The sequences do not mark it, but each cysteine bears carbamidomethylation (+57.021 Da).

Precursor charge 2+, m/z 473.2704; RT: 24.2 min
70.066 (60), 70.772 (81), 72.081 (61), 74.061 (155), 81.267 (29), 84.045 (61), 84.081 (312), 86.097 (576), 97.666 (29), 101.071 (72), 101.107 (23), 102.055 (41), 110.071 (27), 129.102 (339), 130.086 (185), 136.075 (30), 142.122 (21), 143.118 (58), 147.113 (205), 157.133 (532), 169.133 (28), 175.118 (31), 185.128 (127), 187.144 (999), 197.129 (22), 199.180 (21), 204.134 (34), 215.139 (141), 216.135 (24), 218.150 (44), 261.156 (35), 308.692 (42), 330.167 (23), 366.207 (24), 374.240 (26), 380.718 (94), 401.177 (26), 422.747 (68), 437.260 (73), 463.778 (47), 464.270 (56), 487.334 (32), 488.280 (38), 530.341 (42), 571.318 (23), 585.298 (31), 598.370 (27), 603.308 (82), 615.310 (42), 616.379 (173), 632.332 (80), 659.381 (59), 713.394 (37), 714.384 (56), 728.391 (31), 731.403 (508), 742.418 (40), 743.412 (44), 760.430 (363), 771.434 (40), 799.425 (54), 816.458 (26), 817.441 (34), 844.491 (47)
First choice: TLDERLAK, probability 99%
Formula: C40H72N12O14; Calculated mass: 944.5291 Da; Precursor error: -3.0 ppm; Matched intensity: 74%; Bonds covered: 7 of 7; Neutral mass: 944.526 Da
Fragment assignments: 147.11 y1, 218.15 y2, 487.33 y4, 616.38 y5, 308.69 y5 2+, 731.40 y6, 366.21 y6 2+, 844.49 y7, 422.75 y7 2+, 215.14 b2, 330.17 b3, 615.31 b5, 728.39 b6, 799.43 b7, 129.10 y1-H2O, 130.09 y1-NH3, 598.37 y5-H2O, 713.39 y6-H2O, 714.38 y6-NH3, 197.13 b2-H2O, 74.06 a1, 187.14 a2, 771.43 a7, 464.27 precursor-H2O 2+, 157.13 int. LA-CO, 185.13 int. LA, 401.18 int. DER, 84.05 Imm-E-H2O, 84.08 Imm-K-NH3, 86.10 Imm-L/I, 101.11 Imm-K, 102.06 Imm-E

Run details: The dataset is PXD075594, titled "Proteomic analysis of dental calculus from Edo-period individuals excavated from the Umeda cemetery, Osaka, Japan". Sample conditions: organism: Homo sapiens; material: dental calculus (archaeological). enzyme=trypsin. Which instrument and fragmentation? Q Exactive Plus and HCD.